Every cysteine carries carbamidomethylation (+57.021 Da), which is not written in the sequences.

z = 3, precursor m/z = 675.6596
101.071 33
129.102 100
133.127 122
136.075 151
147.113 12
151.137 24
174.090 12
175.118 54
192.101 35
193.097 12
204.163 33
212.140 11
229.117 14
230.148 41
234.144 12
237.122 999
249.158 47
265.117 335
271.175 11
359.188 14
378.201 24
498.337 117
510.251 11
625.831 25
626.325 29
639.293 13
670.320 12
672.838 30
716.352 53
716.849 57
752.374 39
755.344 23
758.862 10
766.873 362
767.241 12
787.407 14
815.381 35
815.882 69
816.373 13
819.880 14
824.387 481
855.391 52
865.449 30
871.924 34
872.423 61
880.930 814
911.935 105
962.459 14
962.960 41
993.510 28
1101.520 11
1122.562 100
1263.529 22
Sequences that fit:
1. TYLDTSSRGEQCEPILR - almost certain
Chemical formula: C84H137N25O31S; Intensity explained: 77%; Bonds covered: 9 of 16; Protein: Dedicator of cytokinesis protein 2 (DOCK2, Q92608); Protein's organism: Homo sapiens
Annotated peaks: 237.122 is a2, 880.930 is y15++, 824.387 is y14++, 766.873 is y13++, 265.117 is b2, 136.075 is immonium Y, 498.337 is y4, 872.423 is y15-NH3++, 716.849 is y12++ isotope, 175.118 is y1, 716.352 is y12++, 815.381 is y14-H2O++, 871.924 is y15-H2O++, 101.071 is immonium Q, 672.838 is y11++, 378.201 is b3, 962.459 is y16++, 229.117 is int LD, 787.407 is y6, 271.175 is y2-NH3

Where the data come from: This sample is of Homo sapiens origin. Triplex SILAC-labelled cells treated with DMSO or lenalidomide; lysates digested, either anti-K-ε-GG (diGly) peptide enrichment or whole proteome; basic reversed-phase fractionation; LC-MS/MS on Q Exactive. Experimental condition: extract: whole proteome; method: triplex SILAC (light/medium/heavy), basic reversed-phase fractionation, Q Exactive; silac mix: light lenalidomide 1 uM, medium lenalidomide 10 uM, heavy DMSO; fraction: 19. The proteins were cleaved with trypsin. Acquired with HCD fragmentation.